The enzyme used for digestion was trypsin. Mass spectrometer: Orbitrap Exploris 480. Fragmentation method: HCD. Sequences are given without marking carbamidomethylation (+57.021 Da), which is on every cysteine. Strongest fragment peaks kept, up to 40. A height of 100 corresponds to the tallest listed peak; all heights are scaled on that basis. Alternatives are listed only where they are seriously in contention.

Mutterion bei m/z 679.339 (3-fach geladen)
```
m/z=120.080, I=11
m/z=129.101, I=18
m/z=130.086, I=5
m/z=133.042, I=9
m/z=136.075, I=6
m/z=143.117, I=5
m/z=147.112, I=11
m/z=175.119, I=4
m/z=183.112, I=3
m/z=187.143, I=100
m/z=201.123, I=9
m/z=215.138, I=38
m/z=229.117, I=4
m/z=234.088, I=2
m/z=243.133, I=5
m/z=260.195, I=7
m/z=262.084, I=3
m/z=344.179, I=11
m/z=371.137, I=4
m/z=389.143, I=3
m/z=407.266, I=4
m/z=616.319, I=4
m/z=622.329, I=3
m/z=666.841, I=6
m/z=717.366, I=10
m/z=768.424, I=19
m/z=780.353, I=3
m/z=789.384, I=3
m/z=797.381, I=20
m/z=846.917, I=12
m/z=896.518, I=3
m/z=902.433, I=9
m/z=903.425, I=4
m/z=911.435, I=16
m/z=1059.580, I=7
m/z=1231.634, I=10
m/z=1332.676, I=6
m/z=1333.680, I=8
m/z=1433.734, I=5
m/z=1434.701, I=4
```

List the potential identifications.
TLEVCTTGDYKPYTFLK
Assignment confidence: near certain, 99%

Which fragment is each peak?
147.11: y1 | 260.20: y2 | 407.27: y3 | 768.42: y6 | 896.52: y7 | 1059.58: y8 | 1231.63: y10 | 616.32: y10(2+) | 1332.68: y11 | 666.84: y11(2+) | 1433.73: y12 | 717.37: y12(2+) | 797.38: y13(2+) | 846.92: y14(2+) | 911.44: y15(2+) | 215.14: b2 | 344.18: b3 | 129.10: y1-H2O | 130.09: y1-NH3 | 902.43: y15-H2O(2+) | 187.14: a2 | 201.12: internal EV-CO | 229.12: internal EV | 234.09: internal CT-CO | 243.13: internal LE | 262.08: internal CT | 120.08: imm F | 133.04: imm C(cam) | 136.08: imm Y | 1333.68: y11 M+1

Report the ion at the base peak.
It is a2 at m/z 187.143: the first 2 residues (TL), charge 1+, minus CO.

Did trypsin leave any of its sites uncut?
None present.

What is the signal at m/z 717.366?
That's y12(2+) at m/z 717.366, in other words the last 12 residues (TTGDYKPYTFLK), charge 2+.